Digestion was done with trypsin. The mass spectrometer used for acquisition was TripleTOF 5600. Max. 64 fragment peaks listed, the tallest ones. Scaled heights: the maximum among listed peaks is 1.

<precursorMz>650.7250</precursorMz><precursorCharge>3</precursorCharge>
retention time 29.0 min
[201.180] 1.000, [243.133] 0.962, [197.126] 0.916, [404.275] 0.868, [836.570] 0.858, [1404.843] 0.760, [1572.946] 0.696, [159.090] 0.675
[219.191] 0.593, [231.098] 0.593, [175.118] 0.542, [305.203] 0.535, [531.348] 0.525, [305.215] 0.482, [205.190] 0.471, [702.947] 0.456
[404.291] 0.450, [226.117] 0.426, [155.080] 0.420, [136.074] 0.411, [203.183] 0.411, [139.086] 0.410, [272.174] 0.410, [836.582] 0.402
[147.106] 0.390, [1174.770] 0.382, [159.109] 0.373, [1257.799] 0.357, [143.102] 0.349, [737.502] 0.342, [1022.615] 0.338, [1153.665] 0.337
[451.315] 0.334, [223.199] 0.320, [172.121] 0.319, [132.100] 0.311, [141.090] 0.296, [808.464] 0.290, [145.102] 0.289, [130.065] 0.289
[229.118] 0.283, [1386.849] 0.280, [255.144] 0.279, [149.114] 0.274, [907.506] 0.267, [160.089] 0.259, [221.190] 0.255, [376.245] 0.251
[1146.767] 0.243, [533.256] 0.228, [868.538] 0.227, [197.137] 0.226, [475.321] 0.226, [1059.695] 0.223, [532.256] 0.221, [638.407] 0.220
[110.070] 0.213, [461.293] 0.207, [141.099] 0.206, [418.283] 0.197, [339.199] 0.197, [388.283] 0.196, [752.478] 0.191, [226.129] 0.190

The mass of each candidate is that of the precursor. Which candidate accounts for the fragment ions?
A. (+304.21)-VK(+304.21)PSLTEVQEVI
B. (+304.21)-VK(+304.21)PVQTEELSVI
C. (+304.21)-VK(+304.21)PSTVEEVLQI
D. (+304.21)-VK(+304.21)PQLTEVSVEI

D ((+304.21)-VK(+304.21)PQLTEVSVEI). Compare the matched b and y ions: 3 for A, 3 for B, 3 for C and 9 for D.

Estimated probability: 99%
Explained peaks: 132.100 [y(1)], 243.133 [y(2)-H2O], 339.199 [int. PQL], 404.275 [b(1)], 531.348 [b(4)²⁺], 638.407 [b(6)²⁺], 702.947 [b(7)²⁺], 752.478 [b(8)²⁺], 836.582 [b(2)], 1174.770 [b(5)], 1257.799 [b(6)-H2O], 1386.849 [b(7)-H2O], 1404.843 [b(7)], 1572.946 [b(9)-H2O]